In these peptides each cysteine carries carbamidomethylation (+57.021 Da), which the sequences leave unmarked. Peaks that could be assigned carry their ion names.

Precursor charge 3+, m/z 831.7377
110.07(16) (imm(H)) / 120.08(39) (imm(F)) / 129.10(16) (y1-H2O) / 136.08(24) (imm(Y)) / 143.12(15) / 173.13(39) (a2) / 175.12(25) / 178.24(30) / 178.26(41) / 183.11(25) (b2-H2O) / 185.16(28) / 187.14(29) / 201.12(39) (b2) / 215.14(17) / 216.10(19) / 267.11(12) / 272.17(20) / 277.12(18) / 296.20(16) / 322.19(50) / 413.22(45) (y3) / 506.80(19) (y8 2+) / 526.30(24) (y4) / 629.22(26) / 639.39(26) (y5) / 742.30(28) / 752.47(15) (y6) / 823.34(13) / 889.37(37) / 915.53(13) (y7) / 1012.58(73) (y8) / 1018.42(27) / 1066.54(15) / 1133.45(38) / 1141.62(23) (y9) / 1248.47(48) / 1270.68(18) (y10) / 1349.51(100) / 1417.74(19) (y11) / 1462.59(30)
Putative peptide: VTNTEAMEAEFEEPYILIHEK
Estimated confidence: confident, 99%
Molecular formula: C111H169N25O38S; Precursor mass error: +5.3 ppm; Intensity explained: 41%; Cleavages seen: 10 of 20; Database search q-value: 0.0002; Precursor neutral mass: 2492.191 Da; Specificity: one end was not made by the enzyme; Stretches of unproven order: V1-T2, N3-E10, H19-K21

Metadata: The origin of the sample is Moorella thermoacetica ATCC 39073. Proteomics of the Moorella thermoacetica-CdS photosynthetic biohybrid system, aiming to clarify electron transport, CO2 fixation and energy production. The sample: strain: ATCC 39073. The protease here was trypsin. Instrument: Orbitrap Fusion Lumos (fragmentation by HCD).